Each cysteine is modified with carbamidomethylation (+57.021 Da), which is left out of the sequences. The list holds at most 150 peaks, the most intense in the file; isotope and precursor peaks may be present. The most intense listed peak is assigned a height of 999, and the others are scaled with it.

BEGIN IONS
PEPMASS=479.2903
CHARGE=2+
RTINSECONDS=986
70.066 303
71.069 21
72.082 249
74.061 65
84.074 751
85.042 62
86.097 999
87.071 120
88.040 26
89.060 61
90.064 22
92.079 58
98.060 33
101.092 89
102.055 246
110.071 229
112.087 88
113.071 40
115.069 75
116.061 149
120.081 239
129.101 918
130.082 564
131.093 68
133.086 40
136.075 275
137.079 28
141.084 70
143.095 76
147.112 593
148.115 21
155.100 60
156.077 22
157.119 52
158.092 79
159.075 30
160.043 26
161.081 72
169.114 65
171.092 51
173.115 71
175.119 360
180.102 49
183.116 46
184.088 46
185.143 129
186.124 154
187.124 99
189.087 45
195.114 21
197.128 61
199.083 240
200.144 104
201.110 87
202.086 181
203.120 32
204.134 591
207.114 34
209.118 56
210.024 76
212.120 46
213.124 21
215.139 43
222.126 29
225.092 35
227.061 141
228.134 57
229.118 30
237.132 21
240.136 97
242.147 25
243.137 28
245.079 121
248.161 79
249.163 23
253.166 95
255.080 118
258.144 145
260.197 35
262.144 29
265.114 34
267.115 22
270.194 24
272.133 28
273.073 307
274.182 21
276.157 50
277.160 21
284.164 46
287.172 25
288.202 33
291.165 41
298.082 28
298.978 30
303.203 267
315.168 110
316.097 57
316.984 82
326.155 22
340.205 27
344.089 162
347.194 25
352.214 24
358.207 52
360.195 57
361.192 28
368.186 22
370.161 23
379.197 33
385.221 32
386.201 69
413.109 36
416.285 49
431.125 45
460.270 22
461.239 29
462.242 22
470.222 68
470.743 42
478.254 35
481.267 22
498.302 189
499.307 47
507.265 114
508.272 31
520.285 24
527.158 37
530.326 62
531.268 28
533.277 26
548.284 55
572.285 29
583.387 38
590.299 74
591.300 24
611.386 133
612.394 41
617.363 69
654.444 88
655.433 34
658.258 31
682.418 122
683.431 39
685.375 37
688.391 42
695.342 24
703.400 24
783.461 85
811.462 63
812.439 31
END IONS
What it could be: {"LRVELAEK": 0.60}
Precursor neutral mass: 956.566 Da
Peak assignments: 72.08 immonium V, 86.10 immonium L/I, 102.06 immonium E, 112.09 immonium R-NH3, 129.10 y(1)-H2O, 147.11 y(1), 148.12 y(1) iso1, 222.13 y(4)-NH3++, 253.17 b(2)-NH3, 258.14 y(2)-H2O, 270.19 b(2), 276.16 y(2), 277.16 y(2) iso1, 347.19 y(3), 385.22 internal RVE, 460.27 y(4), 481.27 b(4)-NH3, 498.30 b(4), 499.31 b(4) iso1, 572.29 y(5)-NH3, 583.39 a(5), 611.39 b(5), 612.39 b(5) iso1, 682.42 b(6), 688.39 y(6), 811.46 b(7)

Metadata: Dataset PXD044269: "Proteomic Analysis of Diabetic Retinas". The sample was prepared from Mus musculus. The sample: strain: C57BL/6J; material: retina; extract: global proteome (no glycan enrichment). The peptides result from digestion with trypsin. The data come from LTQ Orbitrap Velos.